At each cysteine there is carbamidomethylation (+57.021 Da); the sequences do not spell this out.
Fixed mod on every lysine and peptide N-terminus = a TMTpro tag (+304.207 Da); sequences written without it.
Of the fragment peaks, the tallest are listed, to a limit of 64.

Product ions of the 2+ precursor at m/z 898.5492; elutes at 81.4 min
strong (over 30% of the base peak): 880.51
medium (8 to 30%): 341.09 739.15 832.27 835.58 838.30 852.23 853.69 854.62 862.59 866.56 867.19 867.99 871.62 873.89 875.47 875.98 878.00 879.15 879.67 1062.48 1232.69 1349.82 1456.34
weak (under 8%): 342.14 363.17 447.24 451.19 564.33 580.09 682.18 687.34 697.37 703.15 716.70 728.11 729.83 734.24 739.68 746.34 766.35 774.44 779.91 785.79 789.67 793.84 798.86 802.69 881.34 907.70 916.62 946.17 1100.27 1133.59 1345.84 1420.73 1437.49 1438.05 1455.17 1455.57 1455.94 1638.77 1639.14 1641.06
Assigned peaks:
b2	447.24
y1	451.19
y2	564.33
b7	1062.48
b8	1133.59
b9	1232.69
b10	1345.84
y9	1349.82
y10	1420.73
Interpretation: AAPQNYLAVIK (0.90)
Molecular formula: C71[13C]14H140N16[15N]4O21; Theoretical neutral mass: 1795.0853 Da; Error: -0.8 ppm; Share of listed intensity explained: 13%; Bond coverage: 6 of 10; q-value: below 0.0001; Source protein: Cell division protein FtsZ (ftsZ, A0A291Q5K3); Protein positions: 2-12; Observed mass: 1795.084 Da

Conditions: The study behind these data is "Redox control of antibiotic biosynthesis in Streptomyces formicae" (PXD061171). Organism(s): Streptomyces formicae. Sample details: material: whole-cell biomass; medium: SFM agar; time: 5 days growth. The peptides result from digestion with trypsin. How were the spectra acquired? On Orbitrap Eclipse, using CID. Fragment m/z values are accurate only to about 0.5.